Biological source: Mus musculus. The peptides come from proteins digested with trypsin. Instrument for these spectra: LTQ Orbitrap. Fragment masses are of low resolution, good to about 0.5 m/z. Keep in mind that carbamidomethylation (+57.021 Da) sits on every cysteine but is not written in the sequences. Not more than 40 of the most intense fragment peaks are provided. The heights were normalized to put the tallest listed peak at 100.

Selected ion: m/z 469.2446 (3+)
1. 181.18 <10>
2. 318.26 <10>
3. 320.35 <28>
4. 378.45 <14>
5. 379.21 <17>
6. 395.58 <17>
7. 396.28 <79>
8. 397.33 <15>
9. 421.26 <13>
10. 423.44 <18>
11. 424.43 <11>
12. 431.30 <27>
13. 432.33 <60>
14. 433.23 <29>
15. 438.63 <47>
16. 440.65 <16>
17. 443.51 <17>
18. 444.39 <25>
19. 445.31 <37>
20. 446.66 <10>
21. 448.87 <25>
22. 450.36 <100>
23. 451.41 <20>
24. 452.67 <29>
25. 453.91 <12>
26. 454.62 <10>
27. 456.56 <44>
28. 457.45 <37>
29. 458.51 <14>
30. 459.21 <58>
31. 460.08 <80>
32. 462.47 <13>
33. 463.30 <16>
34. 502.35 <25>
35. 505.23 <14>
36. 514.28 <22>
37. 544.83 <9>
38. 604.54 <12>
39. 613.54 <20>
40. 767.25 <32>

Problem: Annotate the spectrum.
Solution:
767.25,b6
452.67,b7²⁺
320.35,y5²⁺
431.30,y3
502.35,y4
514.28,y8²⁺
613.54,b10²⁺ or y10-H2O²⁺
379.21,b3
463.30,parent-H2O³⁺
604.54,b10-H2O²⁺
181.18,y1
318.26,y2
544.83,b9²⁺

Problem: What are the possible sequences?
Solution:
1. R[Label:13C(6)]TDLCDHALHR[Label:13C(6)]	0.99